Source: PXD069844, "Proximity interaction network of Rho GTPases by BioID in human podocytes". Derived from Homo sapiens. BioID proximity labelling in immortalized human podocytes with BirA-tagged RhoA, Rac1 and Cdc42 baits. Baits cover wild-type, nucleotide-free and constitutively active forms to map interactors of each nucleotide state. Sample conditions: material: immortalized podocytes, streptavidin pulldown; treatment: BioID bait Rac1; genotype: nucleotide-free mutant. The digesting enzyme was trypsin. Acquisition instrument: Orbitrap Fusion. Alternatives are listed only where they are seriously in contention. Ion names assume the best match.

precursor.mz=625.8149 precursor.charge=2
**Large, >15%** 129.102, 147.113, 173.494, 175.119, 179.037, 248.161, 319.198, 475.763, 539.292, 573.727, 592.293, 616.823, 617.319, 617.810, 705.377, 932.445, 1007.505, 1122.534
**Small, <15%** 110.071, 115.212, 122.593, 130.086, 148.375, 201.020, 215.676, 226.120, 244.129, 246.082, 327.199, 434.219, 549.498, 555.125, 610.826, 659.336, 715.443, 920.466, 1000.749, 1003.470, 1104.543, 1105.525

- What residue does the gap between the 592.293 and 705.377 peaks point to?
  The distance between the peaks is 113.084, which fits the residue mass of leucine or isoleucine (L/I), 113.084.

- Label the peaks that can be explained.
  y1 at 147.113; y2 at 248.161; y3 at 319.198; y6 at 592.293; y7 at 705.377; y9 at 920.466; y10 at 1007.505; y11 at 1122.534; b2 at 244.129; b6 at 659.336; b10 at 1003.470; y1-H2O at 129.102; y1-NH3 at 130.086; b2-H2O at 226.120

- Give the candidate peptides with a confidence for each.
  KDSSQLGTDATK
Est. probability: 99%

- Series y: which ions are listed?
  y1, y2, y3, y6, y7, y9, y10 and y11.